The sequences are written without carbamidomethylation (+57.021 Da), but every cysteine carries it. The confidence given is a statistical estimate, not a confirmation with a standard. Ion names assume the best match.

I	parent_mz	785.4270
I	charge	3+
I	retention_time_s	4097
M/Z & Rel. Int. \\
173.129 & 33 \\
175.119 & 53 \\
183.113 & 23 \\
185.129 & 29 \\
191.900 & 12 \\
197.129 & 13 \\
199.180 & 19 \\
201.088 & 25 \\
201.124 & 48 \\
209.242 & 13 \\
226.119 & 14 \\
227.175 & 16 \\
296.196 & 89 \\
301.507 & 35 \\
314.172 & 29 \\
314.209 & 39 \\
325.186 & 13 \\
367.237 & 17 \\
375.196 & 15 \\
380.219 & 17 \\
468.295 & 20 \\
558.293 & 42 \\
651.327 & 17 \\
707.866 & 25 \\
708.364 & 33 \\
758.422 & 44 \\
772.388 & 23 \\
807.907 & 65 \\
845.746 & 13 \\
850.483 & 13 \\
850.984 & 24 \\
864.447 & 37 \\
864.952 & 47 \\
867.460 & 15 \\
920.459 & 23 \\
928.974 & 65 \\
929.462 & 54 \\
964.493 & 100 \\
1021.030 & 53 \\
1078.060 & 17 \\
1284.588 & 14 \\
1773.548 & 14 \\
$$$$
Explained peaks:
173.129,a2
175.119,y1
183.113,b2-H2O
185.129,int. LA
199.180,int. LL-CO
201.088,int. AE
201.124,b2
227.175,int. LL
296.196,b3-H2O
314.172,int. LAE
314.209,b3
375.196,y3
558.293,y9^2
651.327,y11^2
707.866,y12^2
708.364,y12^2 iso1
758.422,y6
772.388,y13^2
807.907,y14^2
864.447,y15^2
864.952,y15^2 iso1
920.459,y16-NH3^2
928.974,y16^2
964.493,y17^2
1021.030,y18^2
First choice: LSLLAEIAELADEIDVQRAER (prob. 99%)
Formula: C101H172N28O36 | Precursor mass error: +4.4 ppm | Explained intensity: 76% | Cleavages seen: 13 of 20 | Protein's organism: Streptomyces peucetius | Measured neutral mass: 2353.259 Da | Residues whose order the peaks leave open: L1-S2, A11-D12, E13-D15, V16-R18, A19-E20

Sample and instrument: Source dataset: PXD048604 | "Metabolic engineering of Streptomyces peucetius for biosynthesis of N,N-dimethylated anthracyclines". The sample originates from Streptomyces peucetius subsp. caesius. The protease used was trypsin. Spectra were acquired by HCD fragmentation; the instrument was Q Exactive HF.